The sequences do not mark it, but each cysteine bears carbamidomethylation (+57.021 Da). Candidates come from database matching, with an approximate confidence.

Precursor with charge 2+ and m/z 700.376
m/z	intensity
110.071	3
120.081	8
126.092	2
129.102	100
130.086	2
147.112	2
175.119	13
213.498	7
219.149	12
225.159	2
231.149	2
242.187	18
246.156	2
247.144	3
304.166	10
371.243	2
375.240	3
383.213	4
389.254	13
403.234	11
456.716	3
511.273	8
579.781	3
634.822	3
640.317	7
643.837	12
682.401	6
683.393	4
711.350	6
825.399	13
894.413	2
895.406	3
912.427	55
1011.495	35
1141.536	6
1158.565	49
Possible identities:
* IKFVSNAEQHAR (confidence 0.99)
Molecular formula: C61H98N20O18 | Theoretical neutral mass: 1398.7368 Da | Backbone bonds with an ion: 11 of 11 | Protein: Uncharacterized protein (DPMN_026087, A0A9D4LSK1) | Position in protein: 8-19 | Precursor neutral mass: 1398.737 Da | Order taken from the database: none
What each peak is:
- 110.071: imm. H
- 120.081: imm. F
- 175.119: y1
- 219.149: FV-CO internal
- 225.159: b2-NH3
- 242.187: b2
- 246.156: y2
- 247.144: FV internal
- 371.243: b3-H2O
- 375.240: KFV internal
- 383.213: y3
- 389.254: b3
- 456.716: y8^2
- 511.273: y4
- 579.781: y10^2
- 634.822: y11-H2O^2
- 640.317: y5
- 643.837: y11^2
- 711.350: y6
- 825.399: y7
- 894.413: y8-H2O
- 895.406: y8-NH3
- 912.427: y8
- 1011.495: y9
- 1141.536: y10-NH3
- 1158.565: y10

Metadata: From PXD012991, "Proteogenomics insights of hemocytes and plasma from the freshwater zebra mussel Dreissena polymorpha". The sample derives from Dreissena polymorpha. Proteogenomic study of zebra mussel hemolymph combining RNA-seq-derived protein databases with shotgun proteomics to discover immune proteins in hemocytes and plasma. Four hemolymph-derived protein samples were analysed. The protein sample was treated with trypsin for digestion. MS instrument: Q Exactive.